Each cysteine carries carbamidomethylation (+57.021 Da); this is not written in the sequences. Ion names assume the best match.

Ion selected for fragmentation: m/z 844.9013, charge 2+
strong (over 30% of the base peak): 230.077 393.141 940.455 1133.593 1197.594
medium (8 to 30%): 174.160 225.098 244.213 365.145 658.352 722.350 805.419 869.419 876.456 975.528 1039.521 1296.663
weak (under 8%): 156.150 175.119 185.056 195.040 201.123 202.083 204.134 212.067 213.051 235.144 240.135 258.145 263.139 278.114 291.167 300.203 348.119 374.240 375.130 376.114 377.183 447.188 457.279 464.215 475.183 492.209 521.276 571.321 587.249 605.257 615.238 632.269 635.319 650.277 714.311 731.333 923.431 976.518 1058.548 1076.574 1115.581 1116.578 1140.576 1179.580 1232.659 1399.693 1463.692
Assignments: y3 (374.240), y4 (521.276), y5 (635.319), y6 (722.350), y7 (869.419), y8 (940.455), y9 (1039.521), y10 (1140.576), y11 (1197.594), y12 (1296.663), b2 (230.077), b3 (393.141), b4 (492.209), b6 (650.277), y4-CH4SO (457.279), y5-CH4SO (571.321), y6-CH4SO (658.352), y7-CH4SO (805.419), y8-CH4SO (876.456), y8-NH3 (923.431), y9-CH4SO (975.528), y10-CH4SO (1076.574), y11-CH4SO (1133.593), y11-H2O (1179.580), y12-CH4SO (1232.659), b2-H2O (212.067), b2-NH3 (213.051), b3-H2O (375.130), b3-NH3 (376.114), b4-NH3 (475.183), b6-H2O (632.269), b7-H2O (731.333), a2 (202.083), a3 (365.145), a4 (464.215), TV internal (201.123), YV-CO internal (235.144), VGT-H2O internal (240.135), VGT internal (258.145), YV internal (263.139), NY internal (278.114), NYV internal (377.183)
Best hit: DNYVGTVAFSNM[Oxidation]NLK, secure, 99%
Monoisotopic mass: 1687.7876 Da | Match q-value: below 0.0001 | Measured neutral mass: 1687.788 Da | Residues whose order the peaks leave open: D1-N2, N13-K15

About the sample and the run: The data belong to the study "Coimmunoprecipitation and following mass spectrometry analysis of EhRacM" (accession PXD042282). The material is from Entamoeba histolytica HM-1:IMSS. Sample conditions: strain: HM-1:IMSS; material: trophozoites; genotype: HA-EhRacM overexpression; treatment: DSP crosslinking; medium: BIS medium; extract: anti-HA co-immunoprecipitation eluate. Proteins were cut into peptides with trypsin. MS instrument: Orbitrap Fusion Lumos.